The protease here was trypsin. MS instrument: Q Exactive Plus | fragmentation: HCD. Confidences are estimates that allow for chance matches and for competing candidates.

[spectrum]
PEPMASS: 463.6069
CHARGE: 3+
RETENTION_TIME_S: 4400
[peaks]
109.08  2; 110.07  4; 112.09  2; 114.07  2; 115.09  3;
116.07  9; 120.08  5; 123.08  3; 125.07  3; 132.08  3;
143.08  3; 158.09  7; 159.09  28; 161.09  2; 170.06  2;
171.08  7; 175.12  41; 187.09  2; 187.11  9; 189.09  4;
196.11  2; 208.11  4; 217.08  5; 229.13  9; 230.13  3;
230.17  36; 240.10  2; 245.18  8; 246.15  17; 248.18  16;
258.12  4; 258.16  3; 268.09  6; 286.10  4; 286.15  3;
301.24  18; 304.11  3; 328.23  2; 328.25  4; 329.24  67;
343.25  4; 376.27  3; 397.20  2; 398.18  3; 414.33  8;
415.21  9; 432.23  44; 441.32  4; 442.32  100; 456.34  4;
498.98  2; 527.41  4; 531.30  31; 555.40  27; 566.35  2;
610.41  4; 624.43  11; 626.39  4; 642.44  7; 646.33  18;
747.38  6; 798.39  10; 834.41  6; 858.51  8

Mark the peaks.
175.12 → y_1
246.15 → y_2
432.23 → y_3
531.30 → y_4
646.33 → y_5
747.38 → y_6
834.41 → y_7
329.24 → b_1
442.32 → b_2
555.40 → b_3
642.44 → b_4
858.51 → b_6
158.09 → y_1-NH3
229.13 → y_2-NH3
415.21 → y_3-NH3
208.11 → y_3-NH3(2+)
624.43 → b_4-H2O
301.24 → a_1
414.33 → a_2
527.41 → a_3
161.09 → int. ST-CO
171.08 → int. ST-H2O
189.09 → int. ST
217.08 → int. TD
230.13 → int. WA-CO
258.12 → int. WA
258.16 → int. VW-CO
286.10 → int. STD-H2O
286.15 → int. VW
304.11 → int. STD
112.09 → imm(R-NH3)
159.09 → imm(W)
230.17 → whole tag

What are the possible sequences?
[+229.1629]-VLISTDVWAR
Conf.: almost certain

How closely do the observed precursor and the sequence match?
The m/z should be 463.6082 in theory, so the error is -2.7 ppm.